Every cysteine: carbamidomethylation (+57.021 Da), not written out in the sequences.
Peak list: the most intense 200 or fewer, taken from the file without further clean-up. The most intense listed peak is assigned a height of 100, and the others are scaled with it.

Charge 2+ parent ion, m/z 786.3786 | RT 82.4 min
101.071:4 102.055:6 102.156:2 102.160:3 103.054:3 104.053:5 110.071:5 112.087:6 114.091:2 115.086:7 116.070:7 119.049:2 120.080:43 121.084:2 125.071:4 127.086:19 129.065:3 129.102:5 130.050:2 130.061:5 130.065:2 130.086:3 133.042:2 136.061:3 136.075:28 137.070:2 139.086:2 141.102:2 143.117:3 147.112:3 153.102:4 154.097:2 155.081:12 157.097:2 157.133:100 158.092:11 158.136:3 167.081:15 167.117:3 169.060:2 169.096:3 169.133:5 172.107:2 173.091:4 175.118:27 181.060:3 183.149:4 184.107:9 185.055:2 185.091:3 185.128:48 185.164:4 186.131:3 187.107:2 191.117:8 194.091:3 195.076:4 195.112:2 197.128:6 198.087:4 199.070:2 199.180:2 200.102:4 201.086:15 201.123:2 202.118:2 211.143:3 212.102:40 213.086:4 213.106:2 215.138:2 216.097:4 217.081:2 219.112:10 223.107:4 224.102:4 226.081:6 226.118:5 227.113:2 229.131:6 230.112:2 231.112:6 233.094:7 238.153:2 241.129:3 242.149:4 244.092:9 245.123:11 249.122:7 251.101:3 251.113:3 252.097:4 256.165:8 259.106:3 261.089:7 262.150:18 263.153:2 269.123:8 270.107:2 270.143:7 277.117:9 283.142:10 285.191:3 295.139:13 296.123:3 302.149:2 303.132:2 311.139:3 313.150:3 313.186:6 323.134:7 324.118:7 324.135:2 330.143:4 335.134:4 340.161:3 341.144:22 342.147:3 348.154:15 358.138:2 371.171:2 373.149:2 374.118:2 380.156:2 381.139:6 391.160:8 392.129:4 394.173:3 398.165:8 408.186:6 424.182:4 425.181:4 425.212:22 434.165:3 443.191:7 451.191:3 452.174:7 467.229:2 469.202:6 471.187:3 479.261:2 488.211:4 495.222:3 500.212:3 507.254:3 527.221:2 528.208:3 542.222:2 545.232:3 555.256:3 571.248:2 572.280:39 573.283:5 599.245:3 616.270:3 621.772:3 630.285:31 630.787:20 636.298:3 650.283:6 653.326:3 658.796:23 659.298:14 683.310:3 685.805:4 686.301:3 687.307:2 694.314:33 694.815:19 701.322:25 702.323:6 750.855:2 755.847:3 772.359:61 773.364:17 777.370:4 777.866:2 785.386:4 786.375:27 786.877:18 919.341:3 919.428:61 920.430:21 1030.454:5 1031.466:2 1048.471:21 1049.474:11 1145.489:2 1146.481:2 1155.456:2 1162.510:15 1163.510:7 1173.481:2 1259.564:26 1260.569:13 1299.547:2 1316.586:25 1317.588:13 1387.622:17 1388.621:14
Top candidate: AIAGPNEFAEFYSR
Confidence in the match: 99%
Mods: none
Chemical formula: C72H102N18O22
Theoretical neutral mass: 1570.7416 Da
Error: +0.7 ppm
Backbone bonds with an ion: 13 of 13
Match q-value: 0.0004
Protein's organism: Brugia malayi
Observed mass: 1570.743 Da
Residues the ladder does not order: none
What each peak is: 157.13 -> a2, 919.43 -> y7, 772.36 -> y6, 185.13 -> b2, 120.08 -> imm(F), 212.10 -> PN internal, 572.28 -> y4, 694.31 -> y12++, 630.29 -> y10++, 136.08 -> imm(Y), 786.38 -> precursor++, 175.12 -> y1, 1259.56 -> y10, 701.32 -> y5, 1316.59 -> y11, 658.80 -> y11++, 341.14 -> PNE internal, 425.21 -> y3, 920.43 -> y7 M+1, 1048.47 -> y8, 630.79 -> y10++ M+1, 127.09 -> GP-CO internal, 694.82 -> y12++ M+1, 262.15 -> y2, 786.88 -> precursor++ M+1, 1387.62 -> y12, 773.36 -> y6 M+1, 201.09 -> AE internal, 1162.51 -> y9, 348.15 -> EFA internal, 659.30 -> y11++ M+1, 1388.62 -> y12 M+1, 1260.57 -> y10 M+1, 1317.59 -> y11 M+1, 155.08 -> GP internal, 158.09 -> y1-NH3, 245.12 -> y2-NH3, 1049.47 -> y8 M+1, 219.11 -> FA internal, 283.14 -> FY-CO internal, 244.09 -> NE internal, 277.12 -> EF internal, 184.11 -> PN-CO internal, 391.16 -> NEF internal, 256.17 -> b3, 398.17 -> GPNE internal, 191.12 -> FA-CO internal, 269.12 -> GPN internal, 249.12 -> EF-CO internal, 1163.51 -> y9 M+1, 323.13 -> PNE-H2O internal, 702.32 -> y5 M+1, 102.06 -> imm(E), 650.28 -> y11-NH3++, 408.19 -> y3-NH3, 313.19 -> b4, 112.09 -> imm(R-NH3), 226.08 -> NE-H2O internal, 573.28 -> y4 M+1, 226.12 -> AGP internal, 1030.45 -> y8-H2O, 777.37 -> precursor-H2O++, 101.07 -> AG-CO internal, 216.10 -> NE-CO internal, 223.11 -> YS-CO internal, 242.15 -> IAG internal, 685.81 -> y12-NH3++, 488.21 -> PNEF internal, 173.09 -> AE-CO internal, 330.14 -> EFA-H2O internal, 251.10 -> YS internal, 507.25 -> b6-NH3, 686.30 -> y12-NH3++ M+1, 285.19 -> a4, 158.14 -> a2 M+1, 621.77 -> y10-NH3++, 129.07 -> AG internal, 167.12 -> b2-H2O, 555.26 -> y4-NH3, 311.14 -> FY internal, 186.13 -> b2 M+1, 340.16 -> AGPN internal, 683.31 -> y5-H2O, 342.15 -> PNE internal M+1, 653.33 -> b7, 259.11 -> EF-H2O internal, 636.30 -> b7-NH3, 495.22 -> FAEF internal, 238.15 -> b3-H2O, 777.87 -> precursor-H2O++ M+1, 373.15 -> NEF-H2O internal, 121.08 -> imm(F) M+1, 1145.49 -> y9-NH3, 263.15 -> y2 M+1, 213.11 -> PN internal M+1, 1031.47 -> y8-H2O M+1, 324.14 -> PNE-H2O internal M+1, 750.86 -> y13++, 1299.55 -> y11-NH3

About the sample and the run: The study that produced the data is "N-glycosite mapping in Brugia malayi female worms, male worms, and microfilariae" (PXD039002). Sample source (organism): Brugia malayi. Sample details: material: microfilariae; time: microfilariae; treatment: PNGase F deglycosylation in 18O water; extract: total tryptic peptides (no enrichment). Enzymatic digestion was performed using trypsin. Instrument and fragmentation method: Q Exactive, HCD.